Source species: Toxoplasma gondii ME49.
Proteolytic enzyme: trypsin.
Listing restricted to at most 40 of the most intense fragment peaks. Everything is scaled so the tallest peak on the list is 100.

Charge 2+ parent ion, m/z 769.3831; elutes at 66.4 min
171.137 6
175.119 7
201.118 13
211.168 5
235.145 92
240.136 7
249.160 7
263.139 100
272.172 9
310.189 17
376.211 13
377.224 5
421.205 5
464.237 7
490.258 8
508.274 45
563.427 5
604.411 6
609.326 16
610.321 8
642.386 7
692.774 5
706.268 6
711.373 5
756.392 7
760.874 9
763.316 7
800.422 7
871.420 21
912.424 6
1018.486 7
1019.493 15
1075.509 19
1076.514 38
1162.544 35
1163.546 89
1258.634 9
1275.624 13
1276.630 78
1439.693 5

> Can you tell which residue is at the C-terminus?
Lysine (K)

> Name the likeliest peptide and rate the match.
  VYLSGFDFTPTYK	confident

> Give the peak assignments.
ion	m/z
b2+	263.139
a2+	235.145
y4+	508.274
y10+	1162.544
y7+	871.420
y9+	1075.509
y5+	609.326
y11+	1275.624
prec-NH3++	760.874
y6+	756.392
y8+	1018.486
internal YLSG	421.205

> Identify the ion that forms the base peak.
The peak at m/z 263.139 comes from b2+, that is, the first 2 residues (VY), charge 1+.